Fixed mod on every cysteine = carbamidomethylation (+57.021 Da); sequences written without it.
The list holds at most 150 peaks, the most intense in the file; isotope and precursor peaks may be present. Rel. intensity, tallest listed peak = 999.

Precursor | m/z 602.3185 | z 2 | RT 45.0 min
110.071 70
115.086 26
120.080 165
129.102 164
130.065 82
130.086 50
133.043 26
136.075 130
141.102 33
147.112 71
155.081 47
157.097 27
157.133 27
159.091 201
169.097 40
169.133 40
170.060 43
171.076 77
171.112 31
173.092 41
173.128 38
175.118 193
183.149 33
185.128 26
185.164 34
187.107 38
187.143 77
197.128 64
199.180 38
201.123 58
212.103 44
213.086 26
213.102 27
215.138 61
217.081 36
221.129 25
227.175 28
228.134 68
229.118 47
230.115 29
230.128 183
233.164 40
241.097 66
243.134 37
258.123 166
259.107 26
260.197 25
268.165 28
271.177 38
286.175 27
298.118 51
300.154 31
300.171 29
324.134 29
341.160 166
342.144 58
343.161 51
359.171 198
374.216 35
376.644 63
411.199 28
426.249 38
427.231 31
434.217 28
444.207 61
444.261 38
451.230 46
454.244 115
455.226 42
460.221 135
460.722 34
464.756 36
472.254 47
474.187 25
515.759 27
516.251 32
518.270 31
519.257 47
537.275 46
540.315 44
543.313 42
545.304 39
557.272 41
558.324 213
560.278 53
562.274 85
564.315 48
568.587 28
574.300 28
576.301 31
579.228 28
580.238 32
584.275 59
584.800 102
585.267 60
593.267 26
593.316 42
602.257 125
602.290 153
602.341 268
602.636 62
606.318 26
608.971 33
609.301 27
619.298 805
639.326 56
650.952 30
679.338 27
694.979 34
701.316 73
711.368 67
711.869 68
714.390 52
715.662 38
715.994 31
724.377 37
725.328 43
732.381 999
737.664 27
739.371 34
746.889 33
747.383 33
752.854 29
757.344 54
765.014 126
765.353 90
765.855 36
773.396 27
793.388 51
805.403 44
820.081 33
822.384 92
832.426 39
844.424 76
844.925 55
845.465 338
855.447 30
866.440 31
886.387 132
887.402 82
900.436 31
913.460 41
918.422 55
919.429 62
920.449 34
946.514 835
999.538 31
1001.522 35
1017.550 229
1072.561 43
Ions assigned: 175.118 [y1 +R]; 434.217 [y3 +CV]; 562.274 [y4 +Q]; 619.298 [y5 +G]; 732.381 [y6 +I]; 845.465 [y7 +I]; 946.514 [y8 +T]; 1017.550 [y9 +A]; 258.123 [b2 +WA]; 359.171 [b3 +T]; 472.254 [b4 +I]; 464.756 [y8-18^2]; 999.538 [y9-18]; 341.160 [b3-18]; 454.244 [b4-18]; 230.128 [a2]; 444.261 [a4]; 593.316 [precursor-18^2]; 155.081 [internal-AT-18]; 171.112 [internal-IG]; 173.092 [internal-AT]; 187.143 [internal-TI-28]; 197.128 [internal-TI-18]; 199.180 [internal-II-28]; 215.138 [internal-TI]; 227.175 [internal-II]; 268.165 [internal-ATI-18]; 286.175 [internal-ATI]; 133.043 [imm(C(cam))]; 159.091 [imm(W)]
ID: WATIIGQCVR (confidence 99%)
PTMs: only the fixed ones
Chemical formula: C53H86N16O14S
Calculated mass: 1202.6230 Da
Cleavages seen: 8 of 9
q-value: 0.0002
Protein: Serine protease FAM111A (FAM111A, Q96PZ2)
Neutral mass: 1202.622 Da

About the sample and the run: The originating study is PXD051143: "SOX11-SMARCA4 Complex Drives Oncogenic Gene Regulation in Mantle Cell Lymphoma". The sample is from Homo sapiens. The sample: strain: JVM2; material: nuclear protein extract; genotype: BioID2-SOX11 fusion; treatment: doxycycline 0.1 ug/mL and biotin 50 uM; time: 24 h; extract: streptavidin pull-down of biotinylated proteins. Digestion protease: trypsin. The fragmentation method was HCD, and the measurements were made on Orbitrap Fusion Lumos.